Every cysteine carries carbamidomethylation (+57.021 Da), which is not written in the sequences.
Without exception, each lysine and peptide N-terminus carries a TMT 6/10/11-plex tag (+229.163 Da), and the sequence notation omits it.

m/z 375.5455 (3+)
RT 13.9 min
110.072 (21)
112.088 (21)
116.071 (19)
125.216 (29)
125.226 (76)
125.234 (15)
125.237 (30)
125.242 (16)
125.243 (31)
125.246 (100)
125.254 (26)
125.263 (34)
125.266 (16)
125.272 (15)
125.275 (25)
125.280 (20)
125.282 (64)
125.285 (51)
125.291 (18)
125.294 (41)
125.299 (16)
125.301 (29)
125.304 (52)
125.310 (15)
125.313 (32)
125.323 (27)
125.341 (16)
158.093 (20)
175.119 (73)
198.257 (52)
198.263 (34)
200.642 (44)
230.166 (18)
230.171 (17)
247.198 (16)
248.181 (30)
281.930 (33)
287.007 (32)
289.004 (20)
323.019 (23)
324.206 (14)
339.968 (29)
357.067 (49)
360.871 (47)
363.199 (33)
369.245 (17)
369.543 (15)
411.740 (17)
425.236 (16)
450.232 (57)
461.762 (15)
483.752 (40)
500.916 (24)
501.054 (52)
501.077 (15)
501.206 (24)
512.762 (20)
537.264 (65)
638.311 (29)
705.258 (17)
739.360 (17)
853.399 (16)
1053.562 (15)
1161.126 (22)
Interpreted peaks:
175.119 y1 +R
363.199 y3 +ST
450.232 y4 +S
537.264 y5 +S
638.311 y6 +T
739.360 y7 +T
425.236 b6++
158.093 y1-NH3
369.543 prec-H2O+++
112.088 imm R-NH3
230.171 tag ion
Hits:
1. RTTSSSTR (firm)
Modified residues: only the fixed ones; Elemental formula: C41[13C]4H82N15[15N]O17; Monoisotopic mass: 1123.6148 Da; Precursor error: -0.1 ppm; Matched intensity: 19%; Cleavages seen: 7 of 7; Observed mass: 1123.615 Da

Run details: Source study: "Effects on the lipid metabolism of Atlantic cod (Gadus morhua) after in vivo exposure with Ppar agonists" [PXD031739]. Sample species: Gadus morhua. Sample conditions: material: liver. Cleavage enzyme: trypsin. The peptide ions were fragmented by HCD; the mass spectrometer was Q Exactive.